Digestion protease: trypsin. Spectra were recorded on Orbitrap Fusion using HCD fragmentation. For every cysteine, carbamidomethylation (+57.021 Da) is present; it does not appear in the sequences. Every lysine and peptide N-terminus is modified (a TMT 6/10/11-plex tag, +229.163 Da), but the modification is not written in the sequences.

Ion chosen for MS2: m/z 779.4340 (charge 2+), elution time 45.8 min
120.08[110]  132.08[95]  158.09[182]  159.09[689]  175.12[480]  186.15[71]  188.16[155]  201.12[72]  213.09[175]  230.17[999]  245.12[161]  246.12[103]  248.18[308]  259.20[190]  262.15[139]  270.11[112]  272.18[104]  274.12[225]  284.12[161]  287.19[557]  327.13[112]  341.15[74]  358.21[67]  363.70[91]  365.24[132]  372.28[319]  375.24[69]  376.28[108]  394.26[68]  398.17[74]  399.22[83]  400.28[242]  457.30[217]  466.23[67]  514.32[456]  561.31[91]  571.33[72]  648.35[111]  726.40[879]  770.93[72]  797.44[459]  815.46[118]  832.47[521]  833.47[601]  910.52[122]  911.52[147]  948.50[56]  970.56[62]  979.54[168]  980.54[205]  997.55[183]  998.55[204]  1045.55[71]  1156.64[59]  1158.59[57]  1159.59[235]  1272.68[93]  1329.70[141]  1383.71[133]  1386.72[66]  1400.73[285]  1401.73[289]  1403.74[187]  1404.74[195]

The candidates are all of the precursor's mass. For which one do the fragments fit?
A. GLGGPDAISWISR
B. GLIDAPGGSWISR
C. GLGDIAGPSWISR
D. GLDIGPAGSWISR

Which one? A, GLGGPDAISWISR.

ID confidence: confident
Fragment annotation: y1-NH3 at 158.09, W immonium at 159.09, y1 at 175.12, int IS at 201.12, int PD at 213.09, cleaved tag at 230.17, y2-NH3 at 245.12, int SW-CO at 246.12, a1 at 259.20, y2 at 262.15, int GPD at 270.11, int SW at 274.12, int PDA at 284.12, b1 at 287.19, int GGPD at 327.13, int GPDA at 341.15, y3-NH3 at 358.21, a2 at 372.28, y3 at 375.24, b2 at 400.28, b3 at 457.30, b4 at 514.32, y4 at 561.31, y5 at 648.35, b6 at 726.40, b7 at 797.44, y7 at 832.47, b8 at 910.52, b9-H2O at 979.54, b9-H2O isotope at 980.54, b9 at 997.55, b9 isotope at 998.55, y11 at 1158.59